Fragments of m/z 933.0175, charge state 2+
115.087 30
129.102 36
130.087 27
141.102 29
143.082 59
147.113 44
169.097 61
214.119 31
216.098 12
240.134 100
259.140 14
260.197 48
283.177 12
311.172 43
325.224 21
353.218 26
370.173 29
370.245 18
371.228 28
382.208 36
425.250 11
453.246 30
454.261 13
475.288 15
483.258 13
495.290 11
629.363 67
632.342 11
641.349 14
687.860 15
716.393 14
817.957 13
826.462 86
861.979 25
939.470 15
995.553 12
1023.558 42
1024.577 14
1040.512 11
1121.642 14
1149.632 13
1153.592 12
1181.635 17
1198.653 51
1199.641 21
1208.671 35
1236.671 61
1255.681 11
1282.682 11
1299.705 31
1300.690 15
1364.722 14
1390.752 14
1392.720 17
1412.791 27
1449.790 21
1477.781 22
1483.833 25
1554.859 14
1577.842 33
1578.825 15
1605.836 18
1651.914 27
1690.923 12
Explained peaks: 115.087 [a(2)], 129.102 [y(1)-H2O], 130.087 [y(1)-NH3], 141.102 [internal-AP-CO], 143.082 [b(2)], 147.113 [y(1)], 169.097 [internal-AP], 214.119 [b(3)], 216.098 [internal-SQ], 240.134 [internal-AAP], 260.197 [y(2)], 283.177 [a(4)], 311.172 [b(4)], 353.218 [internal-PAAL], 370.173 [internal-PGSQ], 370.245 [y(3)-H2O], 371.228 [y(3)-NH3], 382.208 [b(5)], 425.250 [a(6)], 453.246 [b(6)], 475.288 [y(4)], 483.258 [internal-PGSQL], 629.363 [y(6)], 641.349 [y(13)-H2O^2], 716.393 [y(7)], 826.462 [y(17)^2], 861.979 [y(18)^2], 1121.642 [a(13)], 1149.632 [b(13)], 1181.635 [y(12)-NH3], 1198.653 [y(12)], 1208.671 [a(14)], 1236.671 [b(14)], 1282.682 [y(13)-NH3], 1299.705 [y(13)], 1390.752 [b(16)], 1412.791 [y(14)], 1449.790 [a(17)], 1477.781 [b(17)], 1483.833 [y(15)], 1554.859 [y(16)], 1577.842 [a(18)], 1605.836 [b(18)], 1651.914 [y(17)]
Proposed sequence: AAAPAALTPRGTASPGSQLK 99%
Modifications: none
Molecular formula: C80H137N25O26
Explained intensity: 82%
Precursor neutral mass: 1864.020 Da

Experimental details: The sample: run type: standard. Peptide fragmentation: HCD. No biological sample was used; the peptides were synthesised.